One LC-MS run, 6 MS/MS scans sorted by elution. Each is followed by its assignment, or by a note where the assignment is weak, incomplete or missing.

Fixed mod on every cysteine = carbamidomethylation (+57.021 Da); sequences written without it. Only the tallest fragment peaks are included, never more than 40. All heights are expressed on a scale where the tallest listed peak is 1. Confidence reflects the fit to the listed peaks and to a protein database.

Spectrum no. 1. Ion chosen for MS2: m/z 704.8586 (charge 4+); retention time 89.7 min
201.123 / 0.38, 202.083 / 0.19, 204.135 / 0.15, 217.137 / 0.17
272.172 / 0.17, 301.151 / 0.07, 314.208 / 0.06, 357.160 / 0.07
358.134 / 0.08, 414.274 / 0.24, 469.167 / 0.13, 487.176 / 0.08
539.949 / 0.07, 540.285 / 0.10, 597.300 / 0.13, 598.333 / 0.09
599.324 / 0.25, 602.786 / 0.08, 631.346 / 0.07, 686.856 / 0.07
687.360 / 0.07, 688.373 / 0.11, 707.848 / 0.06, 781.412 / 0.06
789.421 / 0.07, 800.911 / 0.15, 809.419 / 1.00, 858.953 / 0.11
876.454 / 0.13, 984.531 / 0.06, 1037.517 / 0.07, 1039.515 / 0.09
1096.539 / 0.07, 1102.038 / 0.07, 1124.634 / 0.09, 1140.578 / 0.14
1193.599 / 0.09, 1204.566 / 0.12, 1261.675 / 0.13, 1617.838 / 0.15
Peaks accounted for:
ion	m/z
y2+	204.135
y4+	414.274
y11+	1261.675
y11++	631.346
y14+	1617.838
y14++	809.419
y14+++	539.949
y15++	858.953
y19++	1037.517
y20++	1102.038
b2+	201.123
b3+	314.208
y12-NH3++	686.856
y14-NH3++	800.911
int. SN	202.083
int. SNV	301.151
int. PMQ	357.160
int. GDNA	358.134
y14+++ iso1	540.285
y12-NH3++ iso1	687.360
Sequences that fit:
#1 SLLSNVEGDNAVPMQHNNRPTQPLKG - 90%

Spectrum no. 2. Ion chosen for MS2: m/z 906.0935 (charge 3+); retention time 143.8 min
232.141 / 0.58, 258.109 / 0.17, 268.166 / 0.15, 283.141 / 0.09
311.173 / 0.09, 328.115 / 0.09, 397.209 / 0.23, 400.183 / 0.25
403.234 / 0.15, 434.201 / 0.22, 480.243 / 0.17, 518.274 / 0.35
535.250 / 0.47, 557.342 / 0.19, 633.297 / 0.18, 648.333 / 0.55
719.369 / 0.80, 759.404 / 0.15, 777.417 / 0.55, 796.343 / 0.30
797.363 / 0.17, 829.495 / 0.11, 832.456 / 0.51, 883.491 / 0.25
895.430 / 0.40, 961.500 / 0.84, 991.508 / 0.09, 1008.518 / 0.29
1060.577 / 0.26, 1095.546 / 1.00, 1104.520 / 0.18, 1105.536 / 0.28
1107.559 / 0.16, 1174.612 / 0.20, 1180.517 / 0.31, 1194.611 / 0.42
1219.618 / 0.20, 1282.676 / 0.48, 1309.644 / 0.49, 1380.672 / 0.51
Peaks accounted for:
ion	m/z
y2+	232.141
y4+	434.201
y5+	535.250
y6+	648.333
y7+	719.369
y8+	832.456
y9+	961.500
y10+	1060.577
y11+	1174.612
b4+	480.243
b7+	777.417
b10+	1104.520
y14-H2O++	797.363
b7-H2O+	759.404
int. PDD	328.115
Sequences that fit:
#1 KSTYSPLPDDYNCNVELALTSDGR with an M+1 precursor - 90%

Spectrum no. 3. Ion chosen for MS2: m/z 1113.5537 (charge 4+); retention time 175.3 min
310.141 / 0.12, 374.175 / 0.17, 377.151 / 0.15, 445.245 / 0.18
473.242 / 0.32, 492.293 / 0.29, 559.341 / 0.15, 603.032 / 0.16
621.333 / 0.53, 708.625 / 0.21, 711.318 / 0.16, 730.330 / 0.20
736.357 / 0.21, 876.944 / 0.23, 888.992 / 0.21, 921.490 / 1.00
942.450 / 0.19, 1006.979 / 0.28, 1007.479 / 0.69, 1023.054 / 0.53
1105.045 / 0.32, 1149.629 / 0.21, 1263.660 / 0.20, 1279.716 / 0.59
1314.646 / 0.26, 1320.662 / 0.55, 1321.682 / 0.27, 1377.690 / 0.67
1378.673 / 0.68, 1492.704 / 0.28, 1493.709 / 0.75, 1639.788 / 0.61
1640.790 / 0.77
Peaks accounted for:
ion	m/z
y4+	492.293
y5+	621.333
y6+	736.357
y8+	921.490
y11+	1263.660
y12+	1377.690
y13+	1492.704
y14+	1639.788
y15++	876.944
y17++	1006.979
b34+++	1320.662
b19-H2O++	1105.045
int. IME	374.175
int. VIME	473.242
y14+ iso1	1640.790
Sequences that fit:
#1 [+42.0106]-FDEVEIYGEPQTVLQNPPKVIMELFDNDQVGKDEFLGR - 60%

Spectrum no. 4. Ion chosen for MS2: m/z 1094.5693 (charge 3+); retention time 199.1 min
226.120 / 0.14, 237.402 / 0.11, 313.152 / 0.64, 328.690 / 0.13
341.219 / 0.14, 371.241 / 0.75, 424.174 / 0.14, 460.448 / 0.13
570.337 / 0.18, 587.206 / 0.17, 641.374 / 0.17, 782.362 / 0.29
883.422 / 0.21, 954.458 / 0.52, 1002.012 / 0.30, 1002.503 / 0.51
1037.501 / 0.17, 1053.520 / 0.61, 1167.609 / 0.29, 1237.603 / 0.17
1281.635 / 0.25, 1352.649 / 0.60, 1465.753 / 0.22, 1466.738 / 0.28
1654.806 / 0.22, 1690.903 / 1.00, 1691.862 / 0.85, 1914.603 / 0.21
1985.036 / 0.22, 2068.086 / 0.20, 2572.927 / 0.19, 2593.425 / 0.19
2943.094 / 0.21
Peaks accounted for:
ion	m/z
y7+	782.362
y8+	883.422
y9+	954.458
y10+	1053.520
y12+	1281.635
y13+	1352.649
y14+	1465.753
y19++	1002.012
y19-H2O+	1985.036
int. PNT	313.152
Sequences that fit:
#1 LYFETVTIKIAPNTPQLADIVATGFSVCGR - 90%

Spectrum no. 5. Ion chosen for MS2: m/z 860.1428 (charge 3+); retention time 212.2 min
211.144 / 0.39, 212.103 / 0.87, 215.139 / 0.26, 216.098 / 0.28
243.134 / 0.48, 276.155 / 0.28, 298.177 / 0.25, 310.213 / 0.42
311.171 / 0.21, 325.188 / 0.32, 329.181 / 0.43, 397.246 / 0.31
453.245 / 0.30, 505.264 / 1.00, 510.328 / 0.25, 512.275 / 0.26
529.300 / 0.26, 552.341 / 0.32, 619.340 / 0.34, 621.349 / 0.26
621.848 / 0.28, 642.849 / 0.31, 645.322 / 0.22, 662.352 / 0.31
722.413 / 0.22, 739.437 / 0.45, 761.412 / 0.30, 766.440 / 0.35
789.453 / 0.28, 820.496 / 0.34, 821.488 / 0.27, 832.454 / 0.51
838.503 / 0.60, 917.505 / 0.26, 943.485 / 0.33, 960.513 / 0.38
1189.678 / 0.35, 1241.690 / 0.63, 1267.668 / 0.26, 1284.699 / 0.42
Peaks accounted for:
ion	m/z
y2+	276.155
y4+	505.264
y5+	662.352
y6+	761.412
y7+	832.454
y8+	960.513
y11+	1284.699
y11++	642.849
b2+	216.098
b3+	329.181
b5+	529.300
b7+	739.437
b8+	838.503
y5-NH3+	645.322
y8-NH3+	943.485
y11-NH3+	1267.668
b3-H2O+	311.171
b5-NH3+	512.275
b7-NH3+	722.413
b8-H2O+	820.496
b8-NH3+	821.488
int. PL	211.144
int. PN	212.103
int. LE-CO	215.139
int. LE	243.134
int. LSP	298.177
int. PLV	310.213
int. PNI	325.188
int. SPLV	397.246
int. PNIQ	453.245
int. PLVLE	552.341
Sequences that fit:
#1 QSLLSPLVLEVDPNIQAVR[+0.9840]TQEK - 98%

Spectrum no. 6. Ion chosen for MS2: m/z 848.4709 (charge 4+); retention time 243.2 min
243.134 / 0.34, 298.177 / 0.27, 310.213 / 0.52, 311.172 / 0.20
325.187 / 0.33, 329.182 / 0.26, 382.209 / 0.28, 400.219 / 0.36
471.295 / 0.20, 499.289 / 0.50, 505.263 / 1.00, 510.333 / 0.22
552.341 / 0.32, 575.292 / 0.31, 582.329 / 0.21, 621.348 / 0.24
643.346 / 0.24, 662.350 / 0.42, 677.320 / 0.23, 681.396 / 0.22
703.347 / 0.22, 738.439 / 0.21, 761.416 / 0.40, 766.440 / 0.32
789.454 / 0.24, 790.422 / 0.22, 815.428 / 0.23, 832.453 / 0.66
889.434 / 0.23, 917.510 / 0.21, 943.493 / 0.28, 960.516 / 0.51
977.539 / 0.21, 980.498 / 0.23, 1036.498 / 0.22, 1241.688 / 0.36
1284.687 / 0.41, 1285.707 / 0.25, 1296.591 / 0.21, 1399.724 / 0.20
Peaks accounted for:
ion	m/z
y4+	505.263
y5+	662.350
y6+	761.416
y7+	832.453
y8+	960.516
y11+	1284.687
y12+	1399.724
b4+	329.182
b5+	400.219
b6+	499.289
y7-NH3+	815.428
y8-NH3+	943.493
b4-H2O+	311.172
b5-H2O+	382.209
b7-H2O+	582.329
b8-H2O+	681.396
a6+	471.295
int. LE	243.134
int. LSP	298.177
int. PLV	310.213
int. PNI	325.187
int. PLVLE	552.341
Sequences that fit:
#1 GGITAVTVNQSLLSPLVLEVDPNIQAVR[+0.9840]TQEK - 75%
#2 GGITAVTVNQSLLSPLVLEVDPNIQAVRTQ[+0.9840]EK - 15%
The doubt is over which residue is modified.

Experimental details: Source organism: Homo sapiens. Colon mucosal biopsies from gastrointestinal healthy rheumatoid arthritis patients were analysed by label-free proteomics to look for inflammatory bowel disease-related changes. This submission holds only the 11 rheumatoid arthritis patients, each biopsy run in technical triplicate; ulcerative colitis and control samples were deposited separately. Sample details: material: colon mucosa biopsy; clinical group: rheumatoid arthritis, gastrointestinal healthy; method: label-free LC-MS/MS, Q Exactive Plus, positive DDA. Fragmentation was done with HCD.